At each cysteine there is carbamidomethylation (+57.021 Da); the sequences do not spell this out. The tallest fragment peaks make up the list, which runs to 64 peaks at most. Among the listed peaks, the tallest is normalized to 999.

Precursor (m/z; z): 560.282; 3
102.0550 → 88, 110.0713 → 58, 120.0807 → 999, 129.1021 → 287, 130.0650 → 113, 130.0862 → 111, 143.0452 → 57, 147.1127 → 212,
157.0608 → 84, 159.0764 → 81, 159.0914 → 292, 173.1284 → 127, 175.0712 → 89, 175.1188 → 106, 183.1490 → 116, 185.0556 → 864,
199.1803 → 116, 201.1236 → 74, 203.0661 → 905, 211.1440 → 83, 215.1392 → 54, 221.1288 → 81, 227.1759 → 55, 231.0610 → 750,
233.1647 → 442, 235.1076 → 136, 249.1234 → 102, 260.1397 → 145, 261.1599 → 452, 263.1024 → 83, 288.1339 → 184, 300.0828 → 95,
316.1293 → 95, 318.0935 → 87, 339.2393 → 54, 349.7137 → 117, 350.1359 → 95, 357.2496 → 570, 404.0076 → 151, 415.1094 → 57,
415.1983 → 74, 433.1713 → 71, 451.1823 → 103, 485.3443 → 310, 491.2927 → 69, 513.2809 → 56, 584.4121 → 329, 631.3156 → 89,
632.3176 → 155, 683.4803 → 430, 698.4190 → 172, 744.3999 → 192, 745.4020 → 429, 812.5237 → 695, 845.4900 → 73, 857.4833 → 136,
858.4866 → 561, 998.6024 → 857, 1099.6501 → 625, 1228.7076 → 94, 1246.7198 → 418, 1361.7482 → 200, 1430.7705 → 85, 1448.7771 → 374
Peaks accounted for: {"147.1127": "y_1 +K", "357.2496": "y_3 +PL", "485.3443": "y_4 +K", "584.4121": "y_5 +V", "683.4803": "y_6 +V", "812.5237": "y_7 +E", "998.6024": "y_8 +W", "1099.6501": "y_9 +T", "1246.7198": "y_10 +F", "1361.7482": "y_11 +D", "1448.7771": "y_12 +S", "231.0610": "b_2 +DD", "318.0935": "b_3 +S", "129.1021": "y_1-H2O", "130.0862": "y_1-NH3", "339.2393": "y_3-H2O", "491.2927": "y_8-NH3(2+)", "1228.7076": "y_10-H2O", "1430.7705": "y_12-H2O", "300.0828": "b_3-H2O", "415.1094": "b_4-H2O", "203.0661": "a_2", "183.1490": "internal PL-CO", "211.1440": "internal PL", "221.1288": "internal FT-CO", "235.1076": "internal DF-CO", "249.1234": "internal FT", "260.1397": "internal TW-CO", "263.1024": "internal DF", "288.1339": "internal TW", "316.1293": "internal WE", "350.1359": "internal SDF", "415.1983": "internal WEV", "451.1823": "internal SDFT", "102.0550": "immonium E", "120.0807": "immonium F", "159.0914": "immonium W"}
Best match: DDSDFTWEVVKPLK
Probability correct: 99%
Alternatives: none
Modifications: none
Calculated mass: 1677.8250 Da
From protein: S-adenosylmethionine synthase (LOC104217161, A0A1U7VGZ4)
Neutral mass: 1677.824 Da

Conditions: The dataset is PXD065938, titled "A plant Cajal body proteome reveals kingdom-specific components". The specimen is from Nicotiana benthamiana. Formaldehyde-fixed leaves; FANS then FAPS of CoilinA-GFP particles, ultracentrifugation; or TurboID biotin labelling with streptavidin enrichment. SDS-PAGE in-gel digestion, C18 StageTips; nanoLC-MS/MS on Exploris 480 (top20 HCD) or Q Exactive HF (top7). The sample: material: leaf nuclear fractions and isolated Cajal bodies; extract: fluorescence-activated sorted nuclei and particles, crosslink reversed; method: label-free, Orbitrap Exploris 480, top20 HCD; pooled peak list. The digestion used trypsin. Charge deconvolution was applied to those fragments whose charge was readable.